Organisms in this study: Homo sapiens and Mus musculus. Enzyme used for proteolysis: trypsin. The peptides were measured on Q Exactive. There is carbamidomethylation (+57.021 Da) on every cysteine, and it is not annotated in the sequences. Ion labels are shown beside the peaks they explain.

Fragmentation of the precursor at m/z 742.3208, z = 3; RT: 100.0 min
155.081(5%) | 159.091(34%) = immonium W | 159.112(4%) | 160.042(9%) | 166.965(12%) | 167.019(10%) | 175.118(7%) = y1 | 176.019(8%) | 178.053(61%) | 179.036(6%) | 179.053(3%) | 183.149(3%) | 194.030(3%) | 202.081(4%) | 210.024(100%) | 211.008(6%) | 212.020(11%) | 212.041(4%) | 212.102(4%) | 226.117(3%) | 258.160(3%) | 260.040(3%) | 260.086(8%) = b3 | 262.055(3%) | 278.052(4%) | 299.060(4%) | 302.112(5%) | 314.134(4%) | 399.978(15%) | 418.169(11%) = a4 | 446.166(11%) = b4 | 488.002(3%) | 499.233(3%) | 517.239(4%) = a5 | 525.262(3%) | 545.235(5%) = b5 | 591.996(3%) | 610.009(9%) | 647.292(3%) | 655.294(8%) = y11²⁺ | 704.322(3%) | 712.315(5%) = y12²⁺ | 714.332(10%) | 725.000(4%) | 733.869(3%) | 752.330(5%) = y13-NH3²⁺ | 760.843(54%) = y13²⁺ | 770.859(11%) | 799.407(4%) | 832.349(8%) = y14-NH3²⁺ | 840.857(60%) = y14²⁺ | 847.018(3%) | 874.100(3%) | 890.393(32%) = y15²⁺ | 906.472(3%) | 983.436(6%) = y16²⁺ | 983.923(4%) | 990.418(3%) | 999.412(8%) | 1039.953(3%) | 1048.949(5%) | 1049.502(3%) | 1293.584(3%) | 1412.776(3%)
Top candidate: SGDWVCPNPSCGNMNFARR
Posterior probability: 0.90
Chemical formula: C91H137N31O29S3; Monoisotopic mass: 2223.9361 Da; Intensity explained: 40%; Bond coverage: 7 of 18; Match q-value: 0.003; Species: Homo sapiens